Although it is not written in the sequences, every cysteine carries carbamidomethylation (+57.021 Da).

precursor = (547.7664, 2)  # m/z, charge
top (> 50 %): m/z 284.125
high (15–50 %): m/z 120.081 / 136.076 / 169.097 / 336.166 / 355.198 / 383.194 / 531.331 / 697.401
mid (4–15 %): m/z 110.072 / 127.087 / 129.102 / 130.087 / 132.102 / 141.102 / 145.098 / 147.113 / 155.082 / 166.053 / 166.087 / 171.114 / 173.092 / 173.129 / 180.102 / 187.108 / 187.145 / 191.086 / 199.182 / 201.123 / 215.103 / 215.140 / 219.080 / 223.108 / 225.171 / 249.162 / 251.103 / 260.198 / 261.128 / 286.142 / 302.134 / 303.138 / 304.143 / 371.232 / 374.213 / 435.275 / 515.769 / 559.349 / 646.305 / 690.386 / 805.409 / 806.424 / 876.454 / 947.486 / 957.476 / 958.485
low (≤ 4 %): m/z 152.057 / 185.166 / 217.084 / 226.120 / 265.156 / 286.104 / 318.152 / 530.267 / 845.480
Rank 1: M[Oxidation]AADMGIELK
P(correct): 90%
Chemical formula: C45H79N11O16S2
Theoretical neutral mass: 1093.5148 Da
Share of listed intensity explained: 16%
Neutral mass: 1093.518 Da
Residues the ladder does not order: G6-E8
What each peak is:
* 129.102 = y1-H2O
* 130.087 = y1-NH3
* 147.113 = y1
* 155.082 = b2-CH4SO
* 191.086 = a2
* 219.080 = b2
* 226.120 = b3-CH4SO
* 260.198 = y2
* 371.232 = y3-H2O
* 515.769 = p-CH4SO^2
* 559.349 = y5
* 690.386 = y6
* 805.409 = y7
* 876.454 = y8
* 947.486 = y9

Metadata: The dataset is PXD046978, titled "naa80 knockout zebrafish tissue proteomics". Sample origin: Danio rerio. Sample conditions: material: gut; genotype: wild type. Digest: trypsin. MS instrument: Orbitrap Exploris 480 | fragmentation: HCD.